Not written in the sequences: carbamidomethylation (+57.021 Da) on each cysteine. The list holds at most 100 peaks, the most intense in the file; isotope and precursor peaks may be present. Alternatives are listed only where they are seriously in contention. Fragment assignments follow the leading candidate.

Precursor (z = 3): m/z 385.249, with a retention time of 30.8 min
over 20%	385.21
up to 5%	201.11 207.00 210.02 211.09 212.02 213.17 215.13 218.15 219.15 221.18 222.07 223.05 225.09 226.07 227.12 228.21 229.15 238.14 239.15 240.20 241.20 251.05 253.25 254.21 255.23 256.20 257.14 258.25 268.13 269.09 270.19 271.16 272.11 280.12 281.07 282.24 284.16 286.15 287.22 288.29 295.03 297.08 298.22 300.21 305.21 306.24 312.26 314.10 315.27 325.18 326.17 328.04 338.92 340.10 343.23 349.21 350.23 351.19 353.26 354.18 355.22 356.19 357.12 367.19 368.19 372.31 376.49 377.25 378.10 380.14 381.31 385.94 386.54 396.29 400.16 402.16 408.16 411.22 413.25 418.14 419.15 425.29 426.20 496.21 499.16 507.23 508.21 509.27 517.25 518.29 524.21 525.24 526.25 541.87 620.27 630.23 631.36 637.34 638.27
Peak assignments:
- 218.15: y2 +AK
- 305.21: y3 +S
- 418.14: y4 +L
- 517.25: y5 +V
- 630.23: y6 +I
- 257.14: b2 +KQ
- 213.17: b4++ +PA
- 524.21: b5 +V
- 637.34: b6 +I
- 419.15: y4 isotope
- 518.29: y5 isotope
- 631.36: y6 isotope
- 638.27: b6 isotope
Possible sequences:
- KQPAVIVLSAK (0.99)
Formula: C53H96N14O14 | Monoisotopic mass: 1152.7230 Da | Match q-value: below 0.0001 | Protein: Polyketide synthase PksL (pksL, Q05470) | Residues: 2379-2389 | Neutral mass: 1152.725 Da

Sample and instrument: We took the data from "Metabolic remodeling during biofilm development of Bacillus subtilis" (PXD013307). Taxon: Bacillus subtilis subsp. subtilis NCIB 3610 = ATCC 6051 = DSM 10. Recorded for this sample: strain: NCIB 3610; material: pellicle biofilm cells; time: 32 h. Digestion enzyme: trypsin. Note that fragmentation was by HCD. Fragment tolerance: 0.5 m/z.